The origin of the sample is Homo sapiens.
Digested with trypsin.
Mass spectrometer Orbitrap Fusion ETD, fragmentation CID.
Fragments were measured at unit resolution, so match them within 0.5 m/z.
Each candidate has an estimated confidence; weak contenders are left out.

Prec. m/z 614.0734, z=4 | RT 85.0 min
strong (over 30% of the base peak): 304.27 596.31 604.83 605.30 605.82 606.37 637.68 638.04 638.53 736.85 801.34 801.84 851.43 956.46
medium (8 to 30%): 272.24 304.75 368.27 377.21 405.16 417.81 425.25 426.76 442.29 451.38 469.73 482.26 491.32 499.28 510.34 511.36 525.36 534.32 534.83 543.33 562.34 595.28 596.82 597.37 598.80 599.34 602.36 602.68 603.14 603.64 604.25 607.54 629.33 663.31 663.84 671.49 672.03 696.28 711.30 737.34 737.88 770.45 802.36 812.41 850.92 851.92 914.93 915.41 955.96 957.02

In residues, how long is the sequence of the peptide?
The peptide has 15 residues.

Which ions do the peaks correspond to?
304.27 (y2^2 +K[iTRAQ8plex]R) | 598.80 (y7^2) | 663.31 (y8^2 +E) | 736.85 (y9^2 +F) | 801.34 (y10^2 +E) | 850.92 (y11^2 +V) | 605.30 (y12^3 +L) | 956.46 (y13^2 +P) | 638.04 (y13^3) | 442.29 (b1 +[iTRAQ8plex]-H) | 543.33 (b2 +T) | 272.24 (b2^2) | 426.76 (b5^2 +PLV) | 491.32 (b6^2 +E) | 629.33 (b8^2 +FE)

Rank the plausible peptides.
[iTRAQ8plex]-HTPLVEFEEEESDK[iTRAQ8plex]R
Conf.: 0.99

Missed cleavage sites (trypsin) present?
The number of missed sites is 1: after K14.

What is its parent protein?
Methylcrotonoyl-CoA carboxylase subunit alpha, mitochondrial (MCCC1, Q96RQ3), residues 708 to 722.

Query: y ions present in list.
y2, y7, y8, y9, y10, y11, y12 and y13.